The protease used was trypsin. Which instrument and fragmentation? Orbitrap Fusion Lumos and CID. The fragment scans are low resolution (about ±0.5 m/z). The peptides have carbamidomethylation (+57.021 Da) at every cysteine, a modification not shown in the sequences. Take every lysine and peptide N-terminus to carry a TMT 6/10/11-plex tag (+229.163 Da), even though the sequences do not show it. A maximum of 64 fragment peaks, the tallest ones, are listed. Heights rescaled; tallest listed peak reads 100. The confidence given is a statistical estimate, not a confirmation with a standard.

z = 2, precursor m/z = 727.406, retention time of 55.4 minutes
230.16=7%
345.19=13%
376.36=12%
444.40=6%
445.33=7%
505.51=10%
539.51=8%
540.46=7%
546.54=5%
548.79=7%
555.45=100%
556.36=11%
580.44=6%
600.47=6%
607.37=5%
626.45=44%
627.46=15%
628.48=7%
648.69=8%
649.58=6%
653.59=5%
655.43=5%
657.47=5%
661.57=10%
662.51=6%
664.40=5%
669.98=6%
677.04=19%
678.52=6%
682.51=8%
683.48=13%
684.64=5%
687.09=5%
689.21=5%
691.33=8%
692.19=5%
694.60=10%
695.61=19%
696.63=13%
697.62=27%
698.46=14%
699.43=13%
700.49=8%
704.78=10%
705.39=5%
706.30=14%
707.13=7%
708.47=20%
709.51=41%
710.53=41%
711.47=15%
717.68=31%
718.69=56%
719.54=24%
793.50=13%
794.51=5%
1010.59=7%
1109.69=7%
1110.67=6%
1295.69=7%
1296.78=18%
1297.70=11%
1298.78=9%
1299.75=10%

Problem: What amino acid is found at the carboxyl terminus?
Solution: K (lysine).

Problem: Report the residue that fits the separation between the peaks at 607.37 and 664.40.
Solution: The step is 57.03; glycine (G) has residue mass 57.02 and matches it.

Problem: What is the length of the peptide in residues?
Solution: 8 amino acid residues.

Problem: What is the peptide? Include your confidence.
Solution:
1) DVYGEREK - 99%

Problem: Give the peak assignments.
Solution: y1 (376.36), y2 (505.51), y3 (661.57), y6 (1010.59), y7 (1109.69), y7(2+) (555.45), b1 (345.19), b2 (444.40), b3 (607.37), b4 (664.40), b5 (793.50), p-H2O(2+) (718.69), b5 M+1 (794.51), y7 M+1 (1110.67)

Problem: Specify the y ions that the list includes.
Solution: y1, y2, y3, y6 and y7.

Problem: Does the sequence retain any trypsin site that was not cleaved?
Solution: Total missed: 1 (after R6).